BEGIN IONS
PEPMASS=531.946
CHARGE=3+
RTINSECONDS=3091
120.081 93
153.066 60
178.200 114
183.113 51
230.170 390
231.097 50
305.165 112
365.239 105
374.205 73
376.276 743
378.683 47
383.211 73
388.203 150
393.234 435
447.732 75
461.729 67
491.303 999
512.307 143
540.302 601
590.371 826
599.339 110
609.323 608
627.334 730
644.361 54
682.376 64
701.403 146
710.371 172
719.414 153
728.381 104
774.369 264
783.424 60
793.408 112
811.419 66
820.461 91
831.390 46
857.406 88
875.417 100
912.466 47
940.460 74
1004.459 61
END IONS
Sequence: (tmt)-YFSM(ox)TEVDK(tmt) (prob. 99%)
Elemental formula: C66[13C]8H114N12[15N]2O22S
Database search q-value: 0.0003
Source protein: Arginase-1 (Arg1, Q61176)
Protein positions: 197-205
Species: Mus musculus
Neutral mass: 1592.816 Da
Order not shown by the fragments: none
What each peak is: 120.081 -> imm F; 230.170 -> tag ion; 231.097 -> internal-TE; 365.239 -> a1+; 376.276 -> y1+; 393.234 -> b1+; 491.303 -> y2+; 512.307 -> a2+; 540.302 -> b2+; 590.371 -> y3+; 599.339 -> a3+; 609.323 -> b3-H2O+; 627.334 -> b3+; 701.403 -> y4-H2O+; 710.371 -> b4-CH4SO+; 719.414 -> y4+; 774.369 -> b4+; 811.419 -> b5-CH4SO+; 820.461 -> y5+; 857.406 -> b5-H2O+; 875.417 -> b5+; 940.460 -> b6-CH4SO+; 1004.459 -> b6+

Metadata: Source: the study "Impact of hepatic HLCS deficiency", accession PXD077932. Organism of origin: Mus musculus. The sample: run type: fraction series; material: liver; genotype: Hlcs floxed; time: 24 h fasted; tmt mix: eGFP-injected control and iCre-injected Hlcs liver knockout; fraction: 3. The protease here was trypsin. Acquisition details: instrument Orbitrap Fusion Lumos, fragmentation HCD.